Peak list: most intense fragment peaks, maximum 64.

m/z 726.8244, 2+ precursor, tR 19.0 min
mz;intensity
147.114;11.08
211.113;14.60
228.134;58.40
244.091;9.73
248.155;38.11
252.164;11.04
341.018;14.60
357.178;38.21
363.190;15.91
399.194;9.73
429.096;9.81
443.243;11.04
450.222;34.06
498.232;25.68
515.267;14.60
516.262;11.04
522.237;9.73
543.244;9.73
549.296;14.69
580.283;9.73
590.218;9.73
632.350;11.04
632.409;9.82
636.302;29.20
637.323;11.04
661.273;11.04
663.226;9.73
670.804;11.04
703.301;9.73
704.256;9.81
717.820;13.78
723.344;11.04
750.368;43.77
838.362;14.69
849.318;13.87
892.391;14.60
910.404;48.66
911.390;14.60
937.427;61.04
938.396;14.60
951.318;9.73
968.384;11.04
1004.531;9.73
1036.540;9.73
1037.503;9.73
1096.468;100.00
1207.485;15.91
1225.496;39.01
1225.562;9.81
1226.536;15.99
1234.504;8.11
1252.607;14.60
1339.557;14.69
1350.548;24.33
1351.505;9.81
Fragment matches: 147.11: y1 +K, 248.16: y2 +T, 363.19: y3 +D, 450.22: y4 +S, 549.30: y5 +V, 636.30: y6 +S, 750.37: y7 +N, 910.40: y8 +C(cam), 1096.47: y9 +W, 1225.50: y10 +E, 1339.56: y11 +N, 228.13: b2 +LN, 357.18: b3 +E, 543.24: b4 +W, 703.30: b5 +C(cam), 892.39: y8-H2O, 1207.49: y10-H2O, 661.27: y11-H2O++, 211.11: b2-NH3, 515.27: a4, 717.82: p-H2O++, 244.09: internal NE
Shortlist:
- LNEWC(cam)NSVSDTK 99%
Modifications: carbamidomethylation on C5
Molecular formula: C60H93N17O23S
Theoretical neutral mass: 1451.6351 Da
Precursor mass error: -0.6 ppm
Share of listed intensity explained: 57%
Bond coverage: 11 of 11
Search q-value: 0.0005
Observed mass: 1451.634 Da

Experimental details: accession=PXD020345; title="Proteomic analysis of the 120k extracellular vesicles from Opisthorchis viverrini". Origin (species): Opisthorchis viverrini. Experimental condition: material: 120k extracellular vesicles from adult worm excretory/secretory products; medium: RPMI 1640 with 1% glucose; extract: intravesicular cargo proteins (sonication release); fraction: gel slice 3. enzyme=trypsin. Analysis was carried out on TripleTOF 6600.